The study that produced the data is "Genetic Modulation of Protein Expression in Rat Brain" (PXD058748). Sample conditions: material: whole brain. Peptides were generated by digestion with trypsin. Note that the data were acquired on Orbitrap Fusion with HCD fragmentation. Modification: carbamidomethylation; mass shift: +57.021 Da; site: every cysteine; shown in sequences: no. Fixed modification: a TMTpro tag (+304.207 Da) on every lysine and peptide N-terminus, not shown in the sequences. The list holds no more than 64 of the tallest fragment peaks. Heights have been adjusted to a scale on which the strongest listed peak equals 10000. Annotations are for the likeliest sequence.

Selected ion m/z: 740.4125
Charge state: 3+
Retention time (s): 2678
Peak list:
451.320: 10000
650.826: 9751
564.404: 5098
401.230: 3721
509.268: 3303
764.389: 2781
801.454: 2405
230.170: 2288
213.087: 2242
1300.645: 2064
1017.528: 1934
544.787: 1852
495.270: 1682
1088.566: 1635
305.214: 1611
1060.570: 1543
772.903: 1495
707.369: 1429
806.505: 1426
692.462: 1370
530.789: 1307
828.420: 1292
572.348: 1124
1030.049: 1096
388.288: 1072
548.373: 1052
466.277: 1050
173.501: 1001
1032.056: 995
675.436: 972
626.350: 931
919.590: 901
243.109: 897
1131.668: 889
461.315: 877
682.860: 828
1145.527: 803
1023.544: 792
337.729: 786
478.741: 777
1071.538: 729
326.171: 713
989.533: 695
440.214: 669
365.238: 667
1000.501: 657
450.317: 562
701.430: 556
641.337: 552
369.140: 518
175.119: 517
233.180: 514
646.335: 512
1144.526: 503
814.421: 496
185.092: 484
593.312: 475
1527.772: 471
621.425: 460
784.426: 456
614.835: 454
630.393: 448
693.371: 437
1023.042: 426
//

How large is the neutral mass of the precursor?
(m/z − 1.00728) × 3 = 2218.216 Da.

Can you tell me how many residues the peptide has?
A total of 14 residues.

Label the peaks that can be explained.
185.092 PD-28 internal
213.087 PD internal
243.109 NQ internal
305.214 cleaved tag
326.171 PDL internal
401.230 b4^2
440.214 PDLN internal
451.320 y1
461.315 b1
509.268 b6^2
544.787 b7^2
564.404 y2
572.348 b2-17
593.312 b8^2
650.826 b9^2
675.436 y3-17
692.462 y3
707.369 b10^2
764.389 b11^2
784.426 b4-17
801.454 b4
806.505 y4
828.420 b12^2
919.590 y5
989.533 a6
1000.501 b6-17
1017.528 b6
1060.570 a7
1071.538 b7-17
1088.566 b7
1131.668 y7
1300.645 b9
1527.772 b11

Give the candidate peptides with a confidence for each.
RQPDSEAPDLNQLK (99%)

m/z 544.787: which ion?
It is b7^2 at m/z 544.787: the first 7 residues (RQPDSEA), charge 2+.

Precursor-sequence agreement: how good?
Error in ppm: -2.1 (calculated m/z 740.4140).

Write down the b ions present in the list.
b1, b4, b6, b7, b8, b9, b10, b11 and b12.